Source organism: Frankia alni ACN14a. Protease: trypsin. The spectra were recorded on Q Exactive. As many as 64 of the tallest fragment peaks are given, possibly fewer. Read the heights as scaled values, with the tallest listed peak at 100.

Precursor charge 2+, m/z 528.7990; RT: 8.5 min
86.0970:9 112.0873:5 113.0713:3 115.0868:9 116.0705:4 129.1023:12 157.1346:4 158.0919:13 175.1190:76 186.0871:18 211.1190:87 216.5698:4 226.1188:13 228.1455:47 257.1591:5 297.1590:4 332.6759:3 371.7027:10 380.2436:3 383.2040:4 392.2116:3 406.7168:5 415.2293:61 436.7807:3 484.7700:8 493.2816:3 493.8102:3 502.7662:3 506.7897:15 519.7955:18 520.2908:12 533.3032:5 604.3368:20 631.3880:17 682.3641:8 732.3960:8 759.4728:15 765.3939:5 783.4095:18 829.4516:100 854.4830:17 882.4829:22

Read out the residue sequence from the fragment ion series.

With a charge of 2+, the precursor at m/z 528.7990 amounts to 1055.583 Da as a neutral molecule.

y-ion series, C-terminus onward, starting at 19.018 (water plus a proton):
y1 175.1190: +156.1012 = R
y? 533.3032: +358.1842 = an unread stretch
y? 604.3368: +71.0336 = A
y? 732.3960: +128.0592 = Q
y? 829.4516: +97.0556 = P
Interval from the last y ion to the full peptide (MH+): 227.14 = perhaps A + R, or L/I + N, or Q + V (order unknown)

b series (read from the N-terminus; start 1.007, a proton):
b2 228.1455: +227.1382 = perhaps A + R, or L/I + N, or Q + V (order unknown)
b? 682.3641: +454.2186 = an unread stretch
b? 783.4095: +101.0454 = T
b? 882.4829: +99.0734 = V
(MH+ - H2O) less the final b ion: 156.10 = R

Across the two ladders, b 682.3641 to the complement of y 533.3032: 158.07 = perhaps A + S, or G + T (order unknown)

What the steps support is (227.1382 Da)PQA(158.07 Da)TVR; they leave the rest open.

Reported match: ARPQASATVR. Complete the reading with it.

227.1382 = AR (calculated 227.138)
158.07 = SA (calculated 158.069)
Peptide mass: 1055.584 Da (calculated).

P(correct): 0.99
Peak assignments: 175.1190 = y1; 533.3032 = y5; 604.3368 = y6; 732.3960 = y7; 829.4516 = y8; 415.2293 = y8^2; 493.2816 = y9^2; 228.1455 = b2; 682.3641 = b7; 783.4095 = b8; 392.2116 = b8^2; 882.4829 = b9; 158.0919 = y1-NH3; 257.1591 = y2-NH3; 406.7168 = y8-NH3^2; 484.7700 = y9-NH3^2; 211.1190 = b2-NH3; 297.1590 = b6-H2O^2; 332.6759 = b7-H2O^2; 765.3939 = b8-H2O; 383.2040 = b8-H2O^2; 854.4830 = a9; 519.7955 = parent-H2O^2; 520.2908 = parent-NH3^2; 226.1188 = internal PQ; 112.0873 = immonium R-NH3